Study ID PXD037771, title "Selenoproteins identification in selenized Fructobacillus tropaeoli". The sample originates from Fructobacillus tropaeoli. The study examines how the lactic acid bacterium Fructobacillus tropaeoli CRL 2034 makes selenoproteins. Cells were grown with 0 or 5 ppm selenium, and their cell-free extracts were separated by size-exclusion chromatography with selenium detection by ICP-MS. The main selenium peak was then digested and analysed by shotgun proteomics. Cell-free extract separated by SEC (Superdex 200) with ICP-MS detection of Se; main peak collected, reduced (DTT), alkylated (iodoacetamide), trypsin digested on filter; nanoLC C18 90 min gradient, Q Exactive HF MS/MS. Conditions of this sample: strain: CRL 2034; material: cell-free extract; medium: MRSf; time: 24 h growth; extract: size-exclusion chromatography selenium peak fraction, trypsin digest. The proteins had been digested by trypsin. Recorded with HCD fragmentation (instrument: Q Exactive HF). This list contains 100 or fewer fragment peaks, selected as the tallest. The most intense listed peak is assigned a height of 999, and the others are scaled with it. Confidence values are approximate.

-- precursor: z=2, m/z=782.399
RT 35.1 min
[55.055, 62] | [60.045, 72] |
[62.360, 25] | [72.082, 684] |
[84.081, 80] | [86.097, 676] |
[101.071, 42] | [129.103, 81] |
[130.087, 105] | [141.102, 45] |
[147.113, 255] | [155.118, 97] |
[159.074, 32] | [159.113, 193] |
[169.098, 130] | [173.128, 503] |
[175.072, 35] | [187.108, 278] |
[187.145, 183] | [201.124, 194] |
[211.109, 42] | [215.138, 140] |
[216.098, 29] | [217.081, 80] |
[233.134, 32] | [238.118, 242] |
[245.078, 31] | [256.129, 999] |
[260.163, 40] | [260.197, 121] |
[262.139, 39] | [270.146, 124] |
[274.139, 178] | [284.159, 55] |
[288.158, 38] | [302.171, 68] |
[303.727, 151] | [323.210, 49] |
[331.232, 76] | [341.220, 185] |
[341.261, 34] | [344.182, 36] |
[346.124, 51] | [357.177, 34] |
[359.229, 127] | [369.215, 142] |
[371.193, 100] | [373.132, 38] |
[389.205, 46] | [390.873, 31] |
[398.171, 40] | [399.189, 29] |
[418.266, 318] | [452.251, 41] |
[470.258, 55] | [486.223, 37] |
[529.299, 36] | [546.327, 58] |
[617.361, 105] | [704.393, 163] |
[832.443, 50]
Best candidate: VSSITDEQSAQSALK
Certainty: high
Formula: C64H110N18O27
Theoretical neutral mass: 1562.7788 Da
Intensity explained: 81%
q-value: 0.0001
Measured neutral mass: 1562.783 Da
Residues the ladder does not order: V1-S2, I4-E7
Ions assigned:
mz,ion
147.11,y1
260.20,y2
331.23,y3
418.27,y4
546.33,y5
617.36,y6
704.39,y7
832.44,y8
187.11,b2
274.14,b3
129.10,y1-H2O
130.09,y1-NH3
529.30,y5-NH3
169.10,b2-H2O
256.13,b3-H2O
369.22,b4-H2O
470.26,b5-H2O
159.11,a2
159.07,SA internal
173.13,SI-CO internal
175.07,SS internal
187.15,IT-CO internal
201.12,SI internal
215.14,IT internal
216.10,QS internal
217.08,TD internal
245.08,DE internal
270.15,SSI-H2O internal
284.16,SIT-H2O internal
288.16,SSI internal
302.17,SIT internal
346.12,TDE internal
373.13,DEQ internal
389.21,SSIT internal
60.05,S immonium
72.08,V immonium
84.08,K-NH3 immonium
86.10,L/I immonium
101.07,Q immonium